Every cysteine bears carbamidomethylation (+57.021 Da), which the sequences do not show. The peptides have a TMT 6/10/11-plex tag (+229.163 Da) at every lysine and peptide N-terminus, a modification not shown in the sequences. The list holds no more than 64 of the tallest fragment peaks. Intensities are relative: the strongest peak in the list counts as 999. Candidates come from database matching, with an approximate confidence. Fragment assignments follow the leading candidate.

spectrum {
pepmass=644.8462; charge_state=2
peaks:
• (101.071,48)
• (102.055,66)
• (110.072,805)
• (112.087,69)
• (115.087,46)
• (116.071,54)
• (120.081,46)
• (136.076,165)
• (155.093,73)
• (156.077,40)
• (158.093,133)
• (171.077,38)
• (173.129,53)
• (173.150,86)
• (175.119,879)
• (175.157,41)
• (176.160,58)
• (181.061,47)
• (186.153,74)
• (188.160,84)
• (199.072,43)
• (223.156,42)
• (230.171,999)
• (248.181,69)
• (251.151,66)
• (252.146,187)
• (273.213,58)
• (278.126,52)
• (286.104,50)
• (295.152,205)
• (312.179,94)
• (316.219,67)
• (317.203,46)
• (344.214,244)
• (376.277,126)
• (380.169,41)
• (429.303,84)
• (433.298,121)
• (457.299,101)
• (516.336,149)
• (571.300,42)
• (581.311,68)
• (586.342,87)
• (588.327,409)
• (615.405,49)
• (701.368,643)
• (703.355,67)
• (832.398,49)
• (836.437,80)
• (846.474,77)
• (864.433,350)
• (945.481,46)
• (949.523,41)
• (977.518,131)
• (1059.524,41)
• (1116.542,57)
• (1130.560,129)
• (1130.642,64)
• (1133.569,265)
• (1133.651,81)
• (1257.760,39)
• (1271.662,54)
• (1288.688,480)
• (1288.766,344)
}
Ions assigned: tag ion at 230.17, y1 at 175.12, imm(H) at 110.07, b4 at 701.37, parent at 1288.69, y4 at 588.33, b5 at 864.43, b1 at 344.21, y2-NH3 at 295.15, imm(Y) at 136.08, y1-NH3 at 158.09, b6 at 977.52, b2 at 457.30, y2 at 312.18, b3 at 586.34, a2 at 429.30, a5 at 836.44, imm(R-NH3) at 112.09, y5 at 703.36, a1 at 316.22, imm(E) at 102.06, internal-IH at 251.15, y6 at 832.40, y7 at 945.48, y4-NH3 at 571.30, internal-IH-CO at 223.16, a6 at 949.52
Top hit: NIEDYIHR
Estimated confidence: confident
Other candidates: none
Error: +0.3 ppm
Protein's organism: Homo sapiens

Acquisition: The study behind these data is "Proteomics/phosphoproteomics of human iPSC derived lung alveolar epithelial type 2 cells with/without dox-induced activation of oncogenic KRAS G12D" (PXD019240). Derived from Homo sapiens. The sample: strain: iPSC line with NKX2-1 GFP and SFTPC tdTomato reporters; material: iPSC-derived alveolar epithelial type 2 cells; genotype: doxycycline-inducible KRAS G12D in AAVS1; extract: whole proteome; tmt mix: doxycycline vs vehicle. The proteins underwent trypsin digestion. The mass spectrometer was Q Exactive HF-X. The peak lists were processed by MaxQuant, which moves fragments of known charge to their 1+ m/z.